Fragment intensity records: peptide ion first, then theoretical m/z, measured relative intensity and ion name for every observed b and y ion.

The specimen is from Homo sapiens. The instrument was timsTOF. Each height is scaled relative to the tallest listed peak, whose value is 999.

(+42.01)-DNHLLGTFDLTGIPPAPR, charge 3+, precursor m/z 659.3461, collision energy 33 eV
397.196		999 [b_7++]
409.147		618 [b_3]
440.262		589 [y_4]
470.730		560 [b_8++]
522.231		460 [b_4]
528.243		755 [b_9++]
537.314		949 [y_5]
635.309		503 [b_11++]
635.315		424 [b_5]
650.398		554 [y_6]
692.336		503 [b_6]
707.420		496 [y_7]
793.384		481 [b_7]
808.468		388 [y_8]
940.452		388 [b_8]
1055.479		223 [b_9]
1168.563		704 [b_10]
1326.632		446 [b_12]

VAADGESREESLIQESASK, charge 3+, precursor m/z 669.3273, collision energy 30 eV
357.177		827 [b_4]
521.257		835 [y_5]
566.249		403 [b_11++]
649.315		738 [y_6]
762.399		999 [y_7]
825.402		887 [y_15++]
882.916		485 [y_16++]
918.435		559 [y_17++]
953.953		708 [y_18++]
1044.459		336 [b_10]
1244.575		373 [b_12]

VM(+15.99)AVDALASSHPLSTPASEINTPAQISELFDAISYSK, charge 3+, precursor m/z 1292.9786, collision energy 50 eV
484.240		442 [y_4]
597.324		407 [y_5]
783.388		575 [y_7]
885.451		999 [y_16++]
930.457		239 [y_8]
1043.541		645 [y_9]
1098.525		725 [b_11]
1259.615		327 [y_11]
1547.774		389 [b_30++]
1668.848		256 [y_15]

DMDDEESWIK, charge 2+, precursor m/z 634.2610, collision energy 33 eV
247.075		308 [b_2]
260.197		201 [y_2]
362.102		999 [b_3]
446.276		454 [y_3]
477.129		313 [b_4]
533.308		288 [y_4]
606.171		79 [b_5]
662.351		191 [y_5]
735.214		122 [b_6]
791.393		117 [y_6]
822.246		273 [b_7]
906.420		583 [y_7]
1021.447		560 [y_8]
1121.409		112 [b_9]

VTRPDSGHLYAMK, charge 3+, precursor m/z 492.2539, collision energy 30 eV
278.153		124 [y_2]
349.190		176 [y_3]
381.702		122 [y_6++]
425.712		999 [b_8++]
453.729		280 [y_8++]
482.254		273 [b_9++]
512.254		178 [y_4]
563.786		193 [b_10++]
569.304		237 [b_5]
599.304		235 [b_11++]
625.338		146 [y_5]
656.336		139 [b_6]
664.824		204 [b_12++]
688.343		153 [y_12++]
713.358		492 [b_7]
762.397		117 [y_6]
819.418		139 [y_7]
850.417		150 [b_8]
963.501		68 [b_9]
1021.477		117 [y_9]
1197.601		64 [b_11]

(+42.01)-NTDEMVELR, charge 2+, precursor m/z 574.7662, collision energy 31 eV
288.203		746 [y_2]
417.246		551 [y_3]
502.178		166 [b_4]
516.314		396 [y_4]
647.354		344 [y_5]
776.397		919 [y_6]
891.424		999 [y_7]
992.472		316 [y_8]

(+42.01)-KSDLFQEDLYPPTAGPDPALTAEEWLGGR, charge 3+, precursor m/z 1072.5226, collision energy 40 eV
289.162		618 [y_3]
402.246		229 [y_4]
486.256		610 [b_4]
588.325		793 [y_5]
633.324		526 [b_5]
641.304		717 [b_10++]
650.338		999 [y_12++]
689.830		846 [b_11++]
717.368		534 [y_6]
756.378		793 [y_14++]
761.383		389 [b_6]
784.889		923 [y_15++]
788.880		618 [b_13++]
820.407		252 [y_16++]
824.399		587 [b_14++]
846.410		374 [y_7]
890.425		473 [b_7]
917.448		267 [y_8]
958.949		259 [b_17++]
967.984		618 [y_19++]
1007.476		320 [b_18++]
1018.495		732 [y_9]
1042.994		679 [b_19++]
1049.516		663 [y_20++]
1099.536		534 [b_20++]
1118.536		427 [b_9]
1131.579		351 [y_10]
1228.092		381 [y_23++]
1281.600		587 [b_10]
1314.621		816 [b_24++]
1365.656		381 [y_25++]
1511.749		610 [y_14]
1568.770		236 [y_15]
1647.790		290 [b_14]

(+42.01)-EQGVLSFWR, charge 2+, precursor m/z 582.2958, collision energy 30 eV
300.119		366 [b_2]
357.140		142 [b_3]
361.198		125 [y_2]
456.209		127 [b_4]
508.267		399 [y_3]
569.293		292 [b_5]
595.299		701 [y_4]
708.383		999 [y_5]
807.451		178 [y_6]
864.473		549 [y_7]
989.473		79 [b_8]
992.531		153 [y_8]